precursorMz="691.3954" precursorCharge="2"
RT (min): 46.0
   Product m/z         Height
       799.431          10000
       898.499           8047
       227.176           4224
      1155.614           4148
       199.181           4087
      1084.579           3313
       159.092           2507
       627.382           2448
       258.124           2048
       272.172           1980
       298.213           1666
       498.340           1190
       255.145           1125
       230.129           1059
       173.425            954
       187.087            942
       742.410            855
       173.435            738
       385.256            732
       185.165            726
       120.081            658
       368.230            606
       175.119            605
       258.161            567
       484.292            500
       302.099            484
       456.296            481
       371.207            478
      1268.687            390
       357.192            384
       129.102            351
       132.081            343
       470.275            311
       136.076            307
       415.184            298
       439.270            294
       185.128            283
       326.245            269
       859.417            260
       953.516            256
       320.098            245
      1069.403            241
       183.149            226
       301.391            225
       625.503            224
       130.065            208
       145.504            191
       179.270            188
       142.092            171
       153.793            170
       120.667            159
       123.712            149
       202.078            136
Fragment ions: y1 (175.119); y2 (272.172); y3 (385.256); y4 (498.340); y5 (627.382); y6 (742.410); y7 (799.431); y8 (898.499); y9 (1084.579); y10 (1155.614); b2 (227.176); b3 (298.213); b4 (484.292); y2-NH3 (255.145); y3-NH3 (368.230); a2 (199.181); a4 (456.296); internal-LA (185.128); internal-AW-CO (230.129); internal-AW (258.124); internal-GDE (302.099); internal-AWV (357.192); internal-LAW (371.207); internal-GDEI (415.184); internal-LAWV (470.275); Imm-W (159.092)
Peptide call: LLAWVGDEILPR (near certain)
PTMs: none; Formula: C65H104N16O17; Monoisotopic mass: 1380.7765 Da; Intensity explained: 85%; Cleavages seen: 10 of 11; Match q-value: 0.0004; Protein match: Branched-chain-amino-acid aminotransferase-like protein 1 (BVRB_4g094530, A0A0J8BDS4); Residues: 262-273; Residues the ladder does not order: none

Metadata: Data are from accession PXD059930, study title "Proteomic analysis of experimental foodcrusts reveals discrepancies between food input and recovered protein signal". For digestion, trypsin was used. Note that the data were acquired on Orbitrap Fusion with HCD fragmentation.